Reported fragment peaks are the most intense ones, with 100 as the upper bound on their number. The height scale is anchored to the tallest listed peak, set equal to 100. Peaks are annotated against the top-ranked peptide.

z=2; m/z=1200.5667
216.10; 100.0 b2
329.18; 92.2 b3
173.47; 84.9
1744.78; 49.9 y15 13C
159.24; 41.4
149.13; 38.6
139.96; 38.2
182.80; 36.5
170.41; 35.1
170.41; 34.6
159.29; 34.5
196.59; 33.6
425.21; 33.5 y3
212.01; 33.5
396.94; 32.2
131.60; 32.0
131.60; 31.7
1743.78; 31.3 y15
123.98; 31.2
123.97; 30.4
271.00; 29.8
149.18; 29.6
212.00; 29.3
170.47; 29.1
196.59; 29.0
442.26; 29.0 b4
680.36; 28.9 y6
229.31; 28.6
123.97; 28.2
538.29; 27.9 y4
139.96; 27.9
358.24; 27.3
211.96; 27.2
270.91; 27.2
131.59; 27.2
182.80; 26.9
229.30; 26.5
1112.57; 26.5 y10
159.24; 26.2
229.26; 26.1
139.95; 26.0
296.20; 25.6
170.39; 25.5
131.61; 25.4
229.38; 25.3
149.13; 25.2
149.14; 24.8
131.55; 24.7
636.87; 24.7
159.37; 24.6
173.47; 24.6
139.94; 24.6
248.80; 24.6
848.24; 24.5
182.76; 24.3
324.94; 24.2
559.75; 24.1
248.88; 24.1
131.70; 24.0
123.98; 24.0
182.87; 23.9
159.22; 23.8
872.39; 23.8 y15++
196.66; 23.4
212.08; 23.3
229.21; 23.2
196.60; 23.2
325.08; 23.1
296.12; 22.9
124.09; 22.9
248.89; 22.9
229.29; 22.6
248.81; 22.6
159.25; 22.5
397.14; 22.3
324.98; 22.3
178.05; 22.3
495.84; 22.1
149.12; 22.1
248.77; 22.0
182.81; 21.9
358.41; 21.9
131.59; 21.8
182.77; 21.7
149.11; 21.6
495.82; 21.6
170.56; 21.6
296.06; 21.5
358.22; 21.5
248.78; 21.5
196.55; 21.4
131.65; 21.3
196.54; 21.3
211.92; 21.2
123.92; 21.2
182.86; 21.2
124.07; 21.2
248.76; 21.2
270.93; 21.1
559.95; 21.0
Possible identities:
1) TNILNTPC(cam)C(cam)DVGFLDAALYDK | 90%
Molecular formula: C104H162N26O35S2 | Calculated mass: 2399.1137 Da | Mass error: +2.1 ppm | Bond coverage: 8 of 20 | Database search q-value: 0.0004 | Protein match: D-alanine--D-alanine ligase (ddlA, Q1Q6C5) | Residues: 231-251 | Species: Kuenenia stuttgartiensis | Precursor neutral mass: 2399.119 Da | Order not shown by the fragments: T1-N2, N5-T6, P7-V11, G12-D15, Y19-K21

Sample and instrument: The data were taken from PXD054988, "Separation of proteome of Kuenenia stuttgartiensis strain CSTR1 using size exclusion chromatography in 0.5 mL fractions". The specimen is from Candidatus Kuenenia stuttgartensis. Sample details: run type: fraction series; strain: CSTR1; material: cell extract; extract: size exclusion fraction F18 (0.5 mL); fraction: F18. The sample was digested using trypsin. Spectra from Orbitrap Fusion, fragmentation method HCD.